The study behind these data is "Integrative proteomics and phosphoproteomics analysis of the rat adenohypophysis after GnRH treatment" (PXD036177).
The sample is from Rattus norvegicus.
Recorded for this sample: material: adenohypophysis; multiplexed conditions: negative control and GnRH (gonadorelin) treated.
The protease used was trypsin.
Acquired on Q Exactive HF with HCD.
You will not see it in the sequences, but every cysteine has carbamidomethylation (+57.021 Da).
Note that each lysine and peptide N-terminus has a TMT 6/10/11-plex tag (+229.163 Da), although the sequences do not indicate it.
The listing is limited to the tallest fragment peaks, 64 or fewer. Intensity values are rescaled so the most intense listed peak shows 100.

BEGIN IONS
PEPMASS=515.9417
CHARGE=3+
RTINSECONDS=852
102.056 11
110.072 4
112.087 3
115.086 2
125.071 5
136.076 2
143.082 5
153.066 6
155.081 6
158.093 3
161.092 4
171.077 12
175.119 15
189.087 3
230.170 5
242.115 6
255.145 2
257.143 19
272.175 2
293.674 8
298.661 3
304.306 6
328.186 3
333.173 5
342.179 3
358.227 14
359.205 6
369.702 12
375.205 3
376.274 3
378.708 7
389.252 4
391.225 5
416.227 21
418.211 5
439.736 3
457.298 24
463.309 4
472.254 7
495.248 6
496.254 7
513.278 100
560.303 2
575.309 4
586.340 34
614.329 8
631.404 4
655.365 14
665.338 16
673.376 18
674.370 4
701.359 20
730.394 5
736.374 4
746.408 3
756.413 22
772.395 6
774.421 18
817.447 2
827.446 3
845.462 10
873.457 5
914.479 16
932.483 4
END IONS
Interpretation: QVESTASTPGPSR [99%]
Modified residues: only the fixed ones; Chemical formula: C61[13C]4H109N18[15N]O24; Error: +2.3 ppm; Explained intensity: 73%; Bonds covered: 11 of 12; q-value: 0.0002
Peak identities:
immonium E: 102.056
immonium R-NH3: 112.087
int. PG: 155.081
y1-NH3: 158.093
int. ST-CO: 161.092
int. ST-H2O: 171.077
y1: 175.119
int. ST: 189.087
cleaved tag: 230.170
int. GPS: 242.115
y5(2+): 257.143
y6-H2O(2+): 298.661
y3-NH3: 342.179
b1: 358.227
y3: 359.205
y4: 416.227
b2: 457.298
y5-NH3: 496.254
y5: 513.278
b3: 586.340
y6: 614.329
b4-H2O: 655.365
b4: 673.376
y7: 701.359
b5-H2O: 756.413
y8: 772.395
b5: 774.421
b6-H2O: 827.446
b6: 845.462
b7-H2O: 914.479
b7: 932.483